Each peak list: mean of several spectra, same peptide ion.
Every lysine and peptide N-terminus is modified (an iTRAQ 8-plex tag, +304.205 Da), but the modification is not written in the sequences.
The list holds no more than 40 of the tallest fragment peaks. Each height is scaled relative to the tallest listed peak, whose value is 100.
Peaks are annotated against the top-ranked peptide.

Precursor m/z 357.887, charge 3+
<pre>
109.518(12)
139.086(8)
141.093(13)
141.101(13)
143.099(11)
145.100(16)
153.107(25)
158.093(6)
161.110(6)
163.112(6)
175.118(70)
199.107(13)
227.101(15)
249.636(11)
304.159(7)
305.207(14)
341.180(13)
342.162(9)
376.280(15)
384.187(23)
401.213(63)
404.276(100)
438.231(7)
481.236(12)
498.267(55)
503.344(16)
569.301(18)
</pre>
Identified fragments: y1 +R at 175.12 | y2 +E at 304.16 | y3 +P at 401.21 | y4 +P at 498.27 | y4²⁺ at 249.64 | y5 +A at 569.30 | b1 +V at 404.28 | b2 +V at 503.34 | y1-NH3 at 158.09 | y3-NH3 at 384.19 | y4-NH3 at 481.24 | a1 at 376.28 | int PE-CO at 199.11 | int PE at 227.10 | intact tag at 305.21
Call: VVAPPER
Reliability: high
Also possible: none close
Bonds covered: 6 of 6

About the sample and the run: The sample under study is from Arabidopsis thaliana. Acquired with HCD fragmentation.